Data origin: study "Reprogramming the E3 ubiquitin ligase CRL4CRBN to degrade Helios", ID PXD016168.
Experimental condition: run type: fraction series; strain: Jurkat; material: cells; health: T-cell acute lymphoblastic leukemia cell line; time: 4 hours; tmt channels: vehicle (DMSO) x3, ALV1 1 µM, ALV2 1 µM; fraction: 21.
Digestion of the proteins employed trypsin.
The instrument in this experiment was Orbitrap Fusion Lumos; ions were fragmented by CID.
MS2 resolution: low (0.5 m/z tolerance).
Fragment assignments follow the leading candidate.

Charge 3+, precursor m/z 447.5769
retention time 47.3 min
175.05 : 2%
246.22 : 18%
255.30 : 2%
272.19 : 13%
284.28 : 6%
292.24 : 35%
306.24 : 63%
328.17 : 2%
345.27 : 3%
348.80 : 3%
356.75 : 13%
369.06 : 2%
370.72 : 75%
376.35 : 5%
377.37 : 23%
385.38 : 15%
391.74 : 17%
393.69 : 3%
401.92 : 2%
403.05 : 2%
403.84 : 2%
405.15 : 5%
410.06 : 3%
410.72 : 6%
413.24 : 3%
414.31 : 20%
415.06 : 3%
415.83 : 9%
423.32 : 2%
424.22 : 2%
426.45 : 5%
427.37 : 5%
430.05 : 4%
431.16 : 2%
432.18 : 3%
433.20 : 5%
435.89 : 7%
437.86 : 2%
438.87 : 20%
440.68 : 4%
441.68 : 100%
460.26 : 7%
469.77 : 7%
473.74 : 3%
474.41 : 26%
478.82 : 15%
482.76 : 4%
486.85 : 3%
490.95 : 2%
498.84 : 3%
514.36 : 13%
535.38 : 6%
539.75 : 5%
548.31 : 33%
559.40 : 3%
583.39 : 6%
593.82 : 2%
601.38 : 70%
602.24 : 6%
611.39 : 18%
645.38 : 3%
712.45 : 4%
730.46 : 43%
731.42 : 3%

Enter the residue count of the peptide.
9 residues in total.

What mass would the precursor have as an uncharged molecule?
1339.709 Da [(m/z − 1.00728) × 3].

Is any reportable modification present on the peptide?
Yes. To be listed: a TMT 6/10/11-plex tag on the N-terminus.

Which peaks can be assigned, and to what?
272.19 y2; 292.24 y5-H2O++; 306.24 b3++; 356.75 y6-H2O++; 370.72 b4++; 377.37 b1; 385.38 y3; 414.31 b5++; 441.68 parent-H2O+++; 474.41 b2; 478.82 b6++; 514.36 y4; 535.38 b7++; 601.38 y5; 602.24 y5 M+1; 611.39 b3; 730.46 y6; 731.42 y6 M+1

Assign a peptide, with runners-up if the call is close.
(tmt)-FPHESELPR
ID confidence: 99%

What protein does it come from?
Adipocyte enhancer-binding protein 1 (AEBP1, Q8IUX7), residues 880 to 888.

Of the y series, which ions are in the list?
y2, y3, y4, y5 and y6.